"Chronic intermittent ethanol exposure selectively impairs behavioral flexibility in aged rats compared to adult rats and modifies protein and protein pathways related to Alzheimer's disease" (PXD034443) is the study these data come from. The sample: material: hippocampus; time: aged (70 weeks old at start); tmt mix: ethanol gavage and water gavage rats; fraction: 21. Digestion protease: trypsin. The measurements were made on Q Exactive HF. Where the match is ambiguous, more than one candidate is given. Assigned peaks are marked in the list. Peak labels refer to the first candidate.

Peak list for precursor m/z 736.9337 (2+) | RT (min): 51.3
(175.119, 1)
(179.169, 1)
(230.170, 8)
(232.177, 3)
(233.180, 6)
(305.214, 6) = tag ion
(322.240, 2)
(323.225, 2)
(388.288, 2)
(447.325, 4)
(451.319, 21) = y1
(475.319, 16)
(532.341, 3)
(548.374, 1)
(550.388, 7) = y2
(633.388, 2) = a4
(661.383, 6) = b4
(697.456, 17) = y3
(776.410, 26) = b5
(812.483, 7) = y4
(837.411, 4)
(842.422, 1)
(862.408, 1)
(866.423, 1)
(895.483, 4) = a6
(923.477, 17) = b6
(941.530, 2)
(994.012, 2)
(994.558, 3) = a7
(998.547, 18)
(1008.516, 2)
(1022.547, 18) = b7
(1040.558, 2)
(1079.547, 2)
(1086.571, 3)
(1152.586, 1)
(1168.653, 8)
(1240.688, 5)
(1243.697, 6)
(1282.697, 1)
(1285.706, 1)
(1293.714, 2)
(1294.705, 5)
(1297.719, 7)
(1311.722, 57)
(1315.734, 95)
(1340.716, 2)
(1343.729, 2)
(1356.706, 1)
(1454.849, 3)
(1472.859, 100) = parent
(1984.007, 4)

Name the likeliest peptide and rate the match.
(+304.21)-DAGLDFVK(+304.21)
P(correct): 0.90
Alternatives: nothing close

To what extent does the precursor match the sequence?
The m/z calculates to 736.9339, so the error is -0.2 ppm.